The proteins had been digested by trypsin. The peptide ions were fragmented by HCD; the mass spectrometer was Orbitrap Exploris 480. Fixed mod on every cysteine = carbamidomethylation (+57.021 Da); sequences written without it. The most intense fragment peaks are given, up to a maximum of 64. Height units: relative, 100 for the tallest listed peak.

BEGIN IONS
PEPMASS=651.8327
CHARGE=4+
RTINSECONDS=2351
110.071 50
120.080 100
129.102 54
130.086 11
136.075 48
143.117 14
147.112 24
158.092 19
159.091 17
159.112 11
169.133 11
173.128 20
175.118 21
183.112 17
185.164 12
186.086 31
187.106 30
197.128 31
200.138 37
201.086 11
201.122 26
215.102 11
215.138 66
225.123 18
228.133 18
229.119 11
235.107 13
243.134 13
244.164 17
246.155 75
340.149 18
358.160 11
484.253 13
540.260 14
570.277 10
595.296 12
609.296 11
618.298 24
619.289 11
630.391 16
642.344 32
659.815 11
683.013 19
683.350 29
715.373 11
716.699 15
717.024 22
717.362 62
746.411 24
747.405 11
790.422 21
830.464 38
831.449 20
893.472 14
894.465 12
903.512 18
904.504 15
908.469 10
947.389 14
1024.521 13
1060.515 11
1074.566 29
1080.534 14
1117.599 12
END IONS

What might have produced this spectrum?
{"ELDVTPERPITVDN(+0.98)GHLVAWDAR": 0.95}

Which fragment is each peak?
110.07,imm(H)
158.09,y1-NH3
159.09,imm(W)
175.12,y1
215.14,a2
225.12,b2-H2O
243.13,b2
246.16,y2
340.15,b3-H2O
358.16,b3
484.25,y8++
540.26,b5-H2O
570.28,y10++
618.30,y5
619.29,y11-NH3++
683.01,y18+++
683.35,y18+++ M+1
716.70,y19+++
717.36,y6
830.46,y7
1024.52,y9
1074.57,y19++